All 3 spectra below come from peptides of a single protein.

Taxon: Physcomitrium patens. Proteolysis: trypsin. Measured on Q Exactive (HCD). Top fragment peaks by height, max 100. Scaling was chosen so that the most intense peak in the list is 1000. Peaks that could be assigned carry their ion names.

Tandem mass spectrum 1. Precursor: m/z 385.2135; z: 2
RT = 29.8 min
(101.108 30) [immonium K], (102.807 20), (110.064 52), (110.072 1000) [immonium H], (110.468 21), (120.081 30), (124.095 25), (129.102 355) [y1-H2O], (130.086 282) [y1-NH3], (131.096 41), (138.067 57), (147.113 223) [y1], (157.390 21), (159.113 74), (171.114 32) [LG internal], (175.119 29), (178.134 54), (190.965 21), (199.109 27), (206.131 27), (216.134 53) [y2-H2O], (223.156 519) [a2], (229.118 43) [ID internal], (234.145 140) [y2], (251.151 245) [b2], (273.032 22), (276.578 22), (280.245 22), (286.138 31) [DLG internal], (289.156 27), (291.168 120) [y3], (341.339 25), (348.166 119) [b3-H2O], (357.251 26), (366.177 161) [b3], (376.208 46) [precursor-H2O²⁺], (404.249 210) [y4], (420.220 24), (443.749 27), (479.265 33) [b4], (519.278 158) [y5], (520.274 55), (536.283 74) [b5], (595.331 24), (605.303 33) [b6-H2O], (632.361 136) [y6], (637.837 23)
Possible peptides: {"HIDLGSK": 0.99}

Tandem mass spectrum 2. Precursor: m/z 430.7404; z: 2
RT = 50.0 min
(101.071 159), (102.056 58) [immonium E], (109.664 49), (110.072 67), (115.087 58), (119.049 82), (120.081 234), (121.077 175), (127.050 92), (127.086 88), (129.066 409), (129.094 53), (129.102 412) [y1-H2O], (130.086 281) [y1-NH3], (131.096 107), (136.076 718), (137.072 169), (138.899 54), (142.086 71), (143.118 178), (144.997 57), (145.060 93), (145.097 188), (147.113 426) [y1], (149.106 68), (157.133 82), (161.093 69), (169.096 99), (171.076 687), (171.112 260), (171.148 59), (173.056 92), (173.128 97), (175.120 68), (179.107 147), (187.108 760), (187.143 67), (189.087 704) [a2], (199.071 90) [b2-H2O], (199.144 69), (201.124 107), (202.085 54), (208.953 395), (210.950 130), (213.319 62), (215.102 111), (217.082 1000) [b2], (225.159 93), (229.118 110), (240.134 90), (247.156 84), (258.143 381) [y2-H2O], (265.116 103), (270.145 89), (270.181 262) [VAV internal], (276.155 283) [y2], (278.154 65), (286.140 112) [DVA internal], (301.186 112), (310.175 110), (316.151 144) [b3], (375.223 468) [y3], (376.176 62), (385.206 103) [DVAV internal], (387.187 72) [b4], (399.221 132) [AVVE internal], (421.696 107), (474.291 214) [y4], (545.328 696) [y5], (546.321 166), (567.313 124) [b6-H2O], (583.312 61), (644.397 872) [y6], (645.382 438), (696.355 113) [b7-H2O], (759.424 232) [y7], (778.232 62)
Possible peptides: {"TDVAVVEK": 0.99}

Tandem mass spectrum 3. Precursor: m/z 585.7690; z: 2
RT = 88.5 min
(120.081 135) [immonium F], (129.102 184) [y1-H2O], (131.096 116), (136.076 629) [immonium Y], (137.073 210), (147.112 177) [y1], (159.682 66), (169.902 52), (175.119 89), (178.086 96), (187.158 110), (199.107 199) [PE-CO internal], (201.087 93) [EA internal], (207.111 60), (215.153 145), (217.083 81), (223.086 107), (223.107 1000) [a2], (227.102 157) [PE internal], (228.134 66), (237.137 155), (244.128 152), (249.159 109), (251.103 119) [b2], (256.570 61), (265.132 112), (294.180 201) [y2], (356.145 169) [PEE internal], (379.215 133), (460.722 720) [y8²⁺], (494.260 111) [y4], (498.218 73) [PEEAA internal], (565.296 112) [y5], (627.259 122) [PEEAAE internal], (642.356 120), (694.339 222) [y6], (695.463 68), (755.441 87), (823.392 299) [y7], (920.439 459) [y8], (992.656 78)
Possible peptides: {"SYPEEAAEFK": 0.99}

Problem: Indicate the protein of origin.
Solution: transketolase (LOC112282252, A0A2K1KHY8).

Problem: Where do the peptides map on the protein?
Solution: TDVAVVEK (84-91), HIDLGSK (384-390), SYPEEAAEFK (405-414).

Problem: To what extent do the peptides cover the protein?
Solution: Sequence coverage is 3% (25 of 751 residues).